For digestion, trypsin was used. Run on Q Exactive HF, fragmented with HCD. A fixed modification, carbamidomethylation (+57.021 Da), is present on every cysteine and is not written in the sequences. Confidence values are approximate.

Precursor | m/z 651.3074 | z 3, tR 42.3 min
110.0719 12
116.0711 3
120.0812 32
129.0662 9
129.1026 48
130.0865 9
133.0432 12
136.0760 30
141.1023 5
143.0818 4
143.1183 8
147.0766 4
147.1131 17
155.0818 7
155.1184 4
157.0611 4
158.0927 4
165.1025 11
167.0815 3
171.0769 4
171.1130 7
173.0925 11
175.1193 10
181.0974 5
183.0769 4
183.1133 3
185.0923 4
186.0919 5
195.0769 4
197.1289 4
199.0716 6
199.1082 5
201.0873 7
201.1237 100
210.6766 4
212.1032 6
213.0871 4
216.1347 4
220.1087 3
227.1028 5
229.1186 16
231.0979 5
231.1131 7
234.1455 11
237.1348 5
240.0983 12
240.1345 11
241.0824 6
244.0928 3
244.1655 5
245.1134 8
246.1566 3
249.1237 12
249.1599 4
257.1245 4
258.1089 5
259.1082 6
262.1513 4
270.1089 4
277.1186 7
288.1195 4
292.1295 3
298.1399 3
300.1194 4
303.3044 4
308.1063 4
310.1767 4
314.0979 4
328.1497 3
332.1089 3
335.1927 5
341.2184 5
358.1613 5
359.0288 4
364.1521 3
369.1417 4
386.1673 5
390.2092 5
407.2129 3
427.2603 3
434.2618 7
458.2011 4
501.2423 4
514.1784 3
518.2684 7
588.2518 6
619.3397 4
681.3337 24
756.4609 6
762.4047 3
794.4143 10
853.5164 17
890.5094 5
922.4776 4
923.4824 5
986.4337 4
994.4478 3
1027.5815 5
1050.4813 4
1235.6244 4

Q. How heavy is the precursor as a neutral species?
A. It is 1950.900 Da, since (m/z − 1.00728) × 3 gives that value.

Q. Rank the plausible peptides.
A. AEDSEIQQEQIYQQSR
ID confidence: 98%

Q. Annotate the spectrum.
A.
136.0760,imm. Y
158.0927,y1-NH3
173.0925,a2
175.1193,y1
183.0769,b2-H2O
201.0873,b2
262.1513,y2
288.1195,a3
390.2092,y3
501.2423,y4-NH3
514.1784,b5-H2O
518.2684,y4
681.3337,y5
794.4143,y6
922.4776,y7
923.4824,y7 iso1

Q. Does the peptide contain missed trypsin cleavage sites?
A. No missed cleavages.

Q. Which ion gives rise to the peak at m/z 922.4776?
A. The ion y7 gives the peak at m/z 922.4776; it corresponds to the last 7 residues (QIYQQSR), charge 1+.